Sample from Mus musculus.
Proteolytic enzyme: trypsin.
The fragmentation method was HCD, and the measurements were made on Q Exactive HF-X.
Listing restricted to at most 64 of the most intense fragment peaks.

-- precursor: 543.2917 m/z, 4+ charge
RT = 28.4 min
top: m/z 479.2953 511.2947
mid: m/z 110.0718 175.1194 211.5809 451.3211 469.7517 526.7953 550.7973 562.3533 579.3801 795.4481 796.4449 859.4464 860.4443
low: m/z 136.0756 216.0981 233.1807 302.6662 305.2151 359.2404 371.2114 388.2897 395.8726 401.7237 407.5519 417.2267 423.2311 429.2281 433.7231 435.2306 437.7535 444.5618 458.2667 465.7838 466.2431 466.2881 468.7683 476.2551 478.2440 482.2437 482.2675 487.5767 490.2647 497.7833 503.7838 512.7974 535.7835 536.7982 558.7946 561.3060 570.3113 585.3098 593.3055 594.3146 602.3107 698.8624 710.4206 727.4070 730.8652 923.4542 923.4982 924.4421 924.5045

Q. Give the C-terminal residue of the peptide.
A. Lysine, K.

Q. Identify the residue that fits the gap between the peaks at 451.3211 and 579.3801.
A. Gap 128.0590: glutamine (Q), residue mass 128.0586.

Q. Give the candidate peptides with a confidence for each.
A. (+304.21)-RM(+15.99)EELHSQEMQK(+304.21) [0.99]

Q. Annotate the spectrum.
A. 110.0718 [immonium H] | 305.2151 [cleaved tag] | 433.7231 [b4++] | 444.5618 [b8+++] | 451.3211 [y1] | 487.5767 [b9+++] | 490.2647 [b5++] | 558.7946 [b6++] | 562.3533 [y2-NH3] | 579.3801 [y2] | 593.3055 [b7-H2O++] | 602.3107 [b7++] | 710.4206 [y3] | 730.8652 [b9++]

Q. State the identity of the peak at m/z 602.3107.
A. Identity of m/z 602.3107: b7++ - the first 7 residues (RMEELHS), charge 2+.

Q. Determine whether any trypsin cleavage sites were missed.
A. The chain stayed uncut after R1, which makes 1.

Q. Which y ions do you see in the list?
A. y1, y2 and y3.